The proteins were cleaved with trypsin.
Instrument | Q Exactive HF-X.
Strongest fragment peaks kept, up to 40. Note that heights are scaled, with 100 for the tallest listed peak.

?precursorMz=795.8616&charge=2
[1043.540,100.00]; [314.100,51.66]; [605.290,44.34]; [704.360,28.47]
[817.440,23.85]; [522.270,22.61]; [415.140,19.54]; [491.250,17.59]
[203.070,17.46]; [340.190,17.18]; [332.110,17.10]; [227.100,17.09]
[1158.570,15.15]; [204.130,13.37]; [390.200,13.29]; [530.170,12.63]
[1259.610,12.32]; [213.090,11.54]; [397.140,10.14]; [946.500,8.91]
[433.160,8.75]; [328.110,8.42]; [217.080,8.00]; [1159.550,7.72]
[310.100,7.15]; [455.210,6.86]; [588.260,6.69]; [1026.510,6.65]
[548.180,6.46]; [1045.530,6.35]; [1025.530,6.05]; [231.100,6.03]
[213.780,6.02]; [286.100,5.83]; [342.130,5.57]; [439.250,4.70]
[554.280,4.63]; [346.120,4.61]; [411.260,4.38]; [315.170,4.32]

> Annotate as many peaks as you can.
390.20 -> y4+, 491.25 -> y5+ +T, 605.29 -> y6+ +N, 704.36 -> y7+ +V, 817.44 -> y8+ +L, 946.50 -> y9+ +E, 1043.54 -> y10+ +P, 522.27 -> y10++, 1158.57 -> y11+ +D, 1259.61 -> y12+ +T, 203.07 -> b2+ +DS, 332.11 -> b3+ +E, 433.16 -> b4+ +T, 548.18 -> b5+ +D, 315.17 -> y3-H2O+, 588.26 -> y6-NH3+, 1025.53 -> y10-H2O+, 1026.51 -> y10-NH3+, 314.10 -> b3-H2O+, 415.14 -> b4-H2O+, 530.17 -> b5-H2O+, 213.09 -> DP internal, 231.10 -> ET internal, 340.19 -> PEL internal, 342.13 -> DPE internal

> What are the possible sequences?
DSETDPELVNTGEGK, secure

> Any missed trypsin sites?
The peptide contains none.

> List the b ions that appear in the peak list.
b2, b3, b4 and b5.

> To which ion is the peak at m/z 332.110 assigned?
m/z 332.110 is b3+: the first 3 residues (DSE), charge 1+.